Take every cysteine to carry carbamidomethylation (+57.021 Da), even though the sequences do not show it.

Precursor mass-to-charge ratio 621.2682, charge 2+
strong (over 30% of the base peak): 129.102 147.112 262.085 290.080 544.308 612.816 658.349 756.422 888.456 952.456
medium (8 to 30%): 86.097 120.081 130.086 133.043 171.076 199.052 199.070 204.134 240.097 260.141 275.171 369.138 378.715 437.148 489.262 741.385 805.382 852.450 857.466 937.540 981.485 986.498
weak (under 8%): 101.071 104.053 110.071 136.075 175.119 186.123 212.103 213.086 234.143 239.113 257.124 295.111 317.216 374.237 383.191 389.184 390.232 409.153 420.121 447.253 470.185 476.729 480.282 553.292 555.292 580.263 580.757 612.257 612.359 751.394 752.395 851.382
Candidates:
  CEFM[Oxidation]NPGGSVK	99%
Modifications: oxidation on M4
Molecular formula: C51H80N14O18S2
Theoretical neutral mass: 1240.5216 Da
Backbone bonds with an ion: 7 of 10
Protein match: Cystathionine beta-synthase (100115316, A0A7M7GAW2)
Neutral mass: 1240.522 Da
Annotation:
104.053: imm(M)
120.081: imm(F)
129.102: y1-H2O
130.086: y1-NH3
133.043: a1
147.112: y1
212.103: NP internal
262.085: a2
290.080: b2
295.111: FM[Oxidation] internal
390.232: y4
409.153: a3
437.148: b3
447.253: y5
476.729: y9 2+
544.308: y6
612.257: prec-H2O 2+
658.349: y7
741.385: y8-CH4SO
805.382: y8
888.456: y9-CH4SO
952.456: y9
Likely co-fragmented peptide: QQETPAVDVAGK (2+, m/z 621.82): y2 204.134, b2 257.124, y3 275.171, y4 374.237, y5 489.262, y8 756.422, y9 857.466

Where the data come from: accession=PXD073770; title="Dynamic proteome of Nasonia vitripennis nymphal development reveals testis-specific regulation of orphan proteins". Organism of origin: Nasonia vitripennis. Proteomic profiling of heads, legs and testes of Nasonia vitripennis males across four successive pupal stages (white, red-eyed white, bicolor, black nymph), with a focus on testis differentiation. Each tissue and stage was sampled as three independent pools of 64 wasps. The protease used was trypsin. Run on Q Exactive HF.